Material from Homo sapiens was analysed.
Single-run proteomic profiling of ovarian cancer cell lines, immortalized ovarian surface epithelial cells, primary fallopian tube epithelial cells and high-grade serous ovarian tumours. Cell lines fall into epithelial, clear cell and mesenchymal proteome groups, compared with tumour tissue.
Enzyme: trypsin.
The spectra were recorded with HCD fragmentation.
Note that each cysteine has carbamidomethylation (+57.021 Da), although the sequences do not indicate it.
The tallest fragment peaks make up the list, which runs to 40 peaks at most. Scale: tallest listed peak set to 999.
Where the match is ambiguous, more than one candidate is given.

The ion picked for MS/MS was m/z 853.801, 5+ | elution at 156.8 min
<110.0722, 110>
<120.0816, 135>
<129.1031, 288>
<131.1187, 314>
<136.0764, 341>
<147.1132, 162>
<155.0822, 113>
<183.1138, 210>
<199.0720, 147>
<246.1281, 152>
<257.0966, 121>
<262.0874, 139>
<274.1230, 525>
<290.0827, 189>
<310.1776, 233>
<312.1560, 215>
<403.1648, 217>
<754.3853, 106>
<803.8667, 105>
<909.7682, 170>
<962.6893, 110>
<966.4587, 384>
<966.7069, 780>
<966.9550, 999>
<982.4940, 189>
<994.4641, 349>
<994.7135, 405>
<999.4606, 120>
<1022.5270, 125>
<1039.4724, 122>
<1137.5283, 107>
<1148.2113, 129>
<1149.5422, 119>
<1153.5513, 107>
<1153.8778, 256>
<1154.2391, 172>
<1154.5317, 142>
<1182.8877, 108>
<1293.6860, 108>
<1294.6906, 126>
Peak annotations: 147.1132 is y1 +K, 310.1776 is y2 +Y, 754.3853 is y6, 982.4940 is y8 +DI, 1149.5422 is y20++, 1153.5513 is y29+++, 274.1230 is b2 +IC, 403.1648 is b3 +E, 129.1031 is y1-H2O, 246.1281 is a2, 110.0722 is immonium H, 136.0764 is immonium Y, 1153.8778 is y29+++ isotope
Match: ICEPGYSPTYKQDKHYGYNSYSVSNSEKDIMAEIYK
ID confidence: probable, 90%
Calculated monoisotopic mass: 4263.9405 Da
Cleavages seen: 8 of 35
Taxon: Homo sapiens
Precursor neutral mass: 4263.969 Da